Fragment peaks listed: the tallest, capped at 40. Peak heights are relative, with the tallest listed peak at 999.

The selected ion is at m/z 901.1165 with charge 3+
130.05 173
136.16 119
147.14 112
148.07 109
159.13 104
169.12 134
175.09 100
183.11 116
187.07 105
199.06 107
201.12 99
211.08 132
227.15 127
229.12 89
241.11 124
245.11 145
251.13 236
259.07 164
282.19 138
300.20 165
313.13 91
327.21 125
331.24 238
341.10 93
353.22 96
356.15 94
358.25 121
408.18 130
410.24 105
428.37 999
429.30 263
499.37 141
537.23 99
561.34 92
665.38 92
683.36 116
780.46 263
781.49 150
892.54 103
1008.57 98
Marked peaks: no ion series assigned
Peptide matches: unassigned
Measured neutral mass: 2700.328 Da

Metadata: Source organism: Mus musculus. Instrument | Orbitrap Fusion Lumos. Expect fragment mass errors of up to 0.5 m/z.